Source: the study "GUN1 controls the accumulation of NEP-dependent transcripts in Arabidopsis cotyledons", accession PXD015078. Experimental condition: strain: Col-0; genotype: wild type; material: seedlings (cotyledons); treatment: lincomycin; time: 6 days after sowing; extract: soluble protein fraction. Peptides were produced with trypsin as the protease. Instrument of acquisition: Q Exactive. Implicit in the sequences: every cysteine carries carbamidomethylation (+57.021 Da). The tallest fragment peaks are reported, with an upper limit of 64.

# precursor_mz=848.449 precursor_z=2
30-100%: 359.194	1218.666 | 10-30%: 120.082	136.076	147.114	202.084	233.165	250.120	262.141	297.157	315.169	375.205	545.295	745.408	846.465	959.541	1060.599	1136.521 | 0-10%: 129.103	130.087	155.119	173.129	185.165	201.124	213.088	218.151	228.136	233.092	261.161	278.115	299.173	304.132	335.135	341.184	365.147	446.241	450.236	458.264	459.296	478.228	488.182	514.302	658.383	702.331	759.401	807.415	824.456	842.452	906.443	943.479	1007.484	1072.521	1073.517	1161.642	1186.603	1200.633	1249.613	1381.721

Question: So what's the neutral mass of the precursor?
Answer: With 1.00728 as the proton mass, (m/z − 1.00728) × 2 = 1694.883 Da.

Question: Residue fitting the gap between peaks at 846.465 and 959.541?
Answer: Between the peaks lies a gap of 113.076, matching leucine or isoleucine (L/I), for which the residue mass is 113.084.

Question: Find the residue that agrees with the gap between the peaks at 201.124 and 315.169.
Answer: The gap is 114.045, which matches asparagine (N), residue mass 114.043.

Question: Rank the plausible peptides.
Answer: ISNYGTTITSLSVPDK, high, 99%

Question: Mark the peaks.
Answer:
147.114  y1
262.141  y2
359.194  y3
458.264  y4
545.295  y5
658.383  y6
745.408  y7
846.465  y8
959.541  y9
1060.599  y10
1161.642  y11
1218.666  y12
1381.721  y13
201.124  b2
315.169  b3
478.228  b4
129.103  y1-H2O
130.087  y1-NH3
341.184  y3-H2O
1200.633  y12-H2O
297.157  b3-H2O
173.129  a2
450.236  a4
202.084  internal SN
213.088  internal PD
250.120  internal NY-CO
278.115  internal NY
335.135  internal NYG
365.147  internal SNY
136.076  Imm-Y

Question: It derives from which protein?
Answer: Aldose 1-epimerase (At3g17940, A0A384KAZ8), residues 23 to 38 (not unique: other genes encoding it, 1).

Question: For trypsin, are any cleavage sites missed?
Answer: Missed cleavages: none.

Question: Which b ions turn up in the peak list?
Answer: b2, b3 and b4.

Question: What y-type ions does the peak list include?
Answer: y1, y2, y3, y4, y5, y6, y7, y8, y9, y10, y11, y12 and y13.